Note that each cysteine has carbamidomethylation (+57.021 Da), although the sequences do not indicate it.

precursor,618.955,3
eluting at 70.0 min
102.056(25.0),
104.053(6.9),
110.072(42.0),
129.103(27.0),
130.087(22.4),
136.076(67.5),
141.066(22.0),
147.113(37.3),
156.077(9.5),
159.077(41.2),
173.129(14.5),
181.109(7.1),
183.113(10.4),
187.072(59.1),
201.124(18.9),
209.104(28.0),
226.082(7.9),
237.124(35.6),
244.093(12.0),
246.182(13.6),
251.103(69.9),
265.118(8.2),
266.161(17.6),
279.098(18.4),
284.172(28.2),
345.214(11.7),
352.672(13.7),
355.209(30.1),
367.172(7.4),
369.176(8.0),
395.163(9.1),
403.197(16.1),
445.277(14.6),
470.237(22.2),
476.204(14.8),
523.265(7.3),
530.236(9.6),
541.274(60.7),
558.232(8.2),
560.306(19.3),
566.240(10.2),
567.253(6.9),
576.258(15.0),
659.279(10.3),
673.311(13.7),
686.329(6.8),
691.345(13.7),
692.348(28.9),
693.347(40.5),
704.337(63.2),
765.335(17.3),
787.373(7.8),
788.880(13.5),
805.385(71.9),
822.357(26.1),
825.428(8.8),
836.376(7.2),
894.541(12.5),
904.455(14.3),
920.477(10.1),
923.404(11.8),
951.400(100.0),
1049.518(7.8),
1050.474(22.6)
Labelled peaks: 102.056 is imm(E); 104.053 is imm(M); 110.072 is imm(H); 129.103 is y1-H2O; 130.087 is y1-NH3; 136.076 is imm(Y); 147.113 is y1; 159.077 is int GE-CO; 173.129 is int VT-CO; 181.109 is int AH-CO; 183.113 is int VT-H2O; 187.072 is int GE; 201.124 is int VT; 209.104 is int AH; 237.124 is int TY-CO; 251.103 is a2; 265.118 is int TY; 266.161 is y2-H2O; 279.098 is b2; 284.172 is y2; 352.672 is y6++; 355.209 is y3; 403.197 is y7++; 470.237 is y4; 476.204 is b8++; 523.265 is y5-H2O; 541.274 is y5; 566.240 is b4; 567.253 is b10-H2O++; 576.258 is b10++; 686.329 is y6-H2O; 704.337 is y6; 765.335 is b6; 787.373 is y7-H2O; 788.880 is y14++; 805.385 is y7; 822.357 is b7; 904.455 is y8; 923.404 is a8; 951.400 is b8; 1050.474 is b9
Peptide matches:
- DYMRQAGEVTYADAHK, high, 99%
Molecular formula: C79H119N23O27S | Bond coverage: 12 of 15 | Taxon: Homo sapiens | Precursor neutral mass: 1853.843 Da | Order not fixed by the main ion series: D1-Y2, M3-R4, Q5-A6

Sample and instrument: Organism: Homo sapiens. The protease used was trypsin. Method used for fragmentation: HCD.